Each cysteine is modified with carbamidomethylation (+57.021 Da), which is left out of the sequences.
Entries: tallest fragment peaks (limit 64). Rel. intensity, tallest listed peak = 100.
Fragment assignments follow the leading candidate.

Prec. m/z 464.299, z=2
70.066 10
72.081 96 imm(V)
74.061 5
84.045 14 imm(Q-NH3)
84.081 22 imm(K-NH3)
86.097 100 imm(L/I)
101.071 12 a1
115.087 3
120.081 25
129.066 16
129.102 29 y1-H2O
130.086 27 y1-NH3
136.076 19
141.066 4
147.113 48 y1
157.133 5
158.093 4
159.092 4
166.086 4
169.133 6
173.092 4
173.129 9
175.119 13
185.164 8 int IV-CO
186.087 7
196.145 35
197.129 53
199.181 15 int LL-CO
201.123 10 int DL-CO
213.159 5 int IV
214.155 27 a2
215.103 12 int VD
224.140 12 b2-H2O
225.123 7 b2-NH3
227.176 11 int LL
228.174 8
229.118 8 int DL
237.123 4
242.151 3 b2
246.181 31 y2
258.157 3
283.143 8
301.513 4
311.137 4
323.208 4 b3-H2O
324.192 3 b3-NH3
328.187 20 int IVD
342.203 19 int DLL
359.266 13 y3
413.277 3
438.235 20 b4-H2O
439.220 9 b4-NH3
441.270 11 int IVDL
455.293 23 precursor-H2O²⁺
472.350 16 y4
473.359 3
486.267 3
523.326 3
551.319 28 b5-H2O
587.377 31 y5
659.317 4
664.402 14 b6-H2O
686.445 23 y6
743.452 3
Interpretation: QIVDLLVK - high, 99%
Modified residues: none; Chemical formula: C43H78N10O12; Share of listed intensity explained: 72%; Protein's organism: Streptomyces peucetius; Residues whose order the peaks leave open: Q1-I2

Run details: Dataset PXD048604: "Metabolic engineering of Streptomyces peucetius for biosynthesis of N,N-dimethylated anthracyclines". The sample is from Streptomyces peucetius subsp. caesius. Cleavage enzyme: trypsin. For these measurements the instrument was Q Exactive HF and fragmentation was done by HCD.